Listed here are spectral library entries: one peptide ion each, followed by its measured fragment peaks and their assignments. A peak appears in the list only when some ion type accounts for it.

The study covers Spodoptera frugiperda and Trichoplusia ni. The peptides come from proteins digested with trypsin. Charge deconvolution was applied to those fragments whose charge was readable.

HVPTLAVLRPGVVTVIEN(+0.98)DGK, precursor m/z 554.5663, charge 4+
237.135=100 b2+
676.315=78 y6+
209.140=63 a2+
563.232=58 y5+
1240.753=54 b12+
434.188=44 y4+
1440.875=38 b14+
1422.857=35 b14-H2O+
1339.822=30 b13+
319.161=28 y3+
545.220=23 y5-H2O+
775.384=23 y7+
204.135=21 y2+
876.430=15 y8+
548.322=11 b5+
1141.686=10 b11+
173.128=10 internal VT-CO
770.479=9 b15++
201.124=7 internal VT
129.102=6 y1-H2O+
619.357=6 b6+
798.960=4 y15++
338.662=3 y6++
215.139=3 internal TL
185.165=3 internal VL-CO
417.223=2 b4-H2O+
147.113=2 y1+
416.181=2 y4-H2O+
186.124=2 y2-H2O+
213.158=2 internal VL
473.191=2 internal IEN(+0.98)D
171.113=2 internal AV
360.103=2 internal EN(+0.98)D
243.134=2 internal IE
Match probability: 99%

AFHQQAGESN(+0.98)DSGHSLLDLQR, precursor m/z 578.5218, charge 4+
1355.655=100 y12+
721.849=83 y13++
844.490=79 y7+
531.290=74 y4+
1240.628=56 y11+
1628.759=37 y15+
1125.596=34 y10+
416.261=32 y3+
175.119=31 y1+
740.354=30 b7+
757.456=25 y6+
120.081=23 immonium F
644.376=14 y5+
484.234=14 b4+
356.171=12 b3+
777.862=10 y14-NH3++
612.294=9 b5+
981.554=9 y8+
470.259=9 internal LDLQ
712.849=9 y13-H2O++
683.324=8 b6+
Match probability: 98%